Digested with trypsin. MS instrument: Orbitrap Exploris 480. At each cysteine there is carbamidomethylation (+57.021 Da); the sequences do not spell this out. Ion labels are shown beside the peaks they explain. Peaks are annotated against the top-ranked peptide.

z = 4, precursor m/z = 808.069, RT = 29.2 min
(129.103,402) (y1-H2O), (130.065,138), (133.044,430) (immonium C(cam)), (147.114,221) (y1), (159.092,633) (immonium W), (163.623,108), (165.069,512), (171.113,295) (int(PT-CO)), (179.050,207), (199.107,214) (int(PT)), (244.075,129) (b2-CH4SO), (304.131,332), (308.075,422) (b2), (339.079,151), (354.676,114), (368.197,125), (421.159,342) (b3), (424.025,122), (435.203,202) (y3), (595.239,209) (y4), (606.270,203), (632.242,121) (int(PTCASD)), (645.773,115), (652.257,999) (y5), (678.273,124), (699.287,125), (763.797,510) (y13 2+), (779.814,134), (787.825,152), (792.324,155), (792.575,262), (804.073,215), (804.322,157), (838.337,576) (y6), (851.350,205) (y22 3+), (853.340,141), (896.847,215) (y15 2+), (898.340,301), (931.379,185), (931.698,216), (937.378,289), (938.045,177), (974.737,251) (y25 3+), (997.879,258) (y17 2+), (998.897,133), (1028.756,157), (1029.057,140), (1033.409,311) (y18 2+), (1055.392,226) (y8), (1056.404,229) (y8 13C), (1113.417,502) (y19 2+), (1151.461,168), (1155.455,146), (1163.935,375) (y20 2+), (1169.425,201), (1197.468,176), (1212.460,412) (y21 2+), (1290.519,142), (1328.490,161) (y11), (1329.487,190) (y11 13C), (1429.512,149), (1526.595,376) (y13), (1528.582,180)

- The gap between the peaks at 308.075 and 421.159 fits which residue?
  The gap comes to 113.084. The residue that fits is leucine or isoleucine (L/I), residue mass 113.084.

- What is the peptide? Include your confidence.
  M[Oxidation]CLQEKPTCASDEHPTGSEGCWGCCQK - secure, 99%

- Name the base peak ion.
  That peak, m/z 652.257, is y5: the last 5 residues (GCCQK), charge 1+.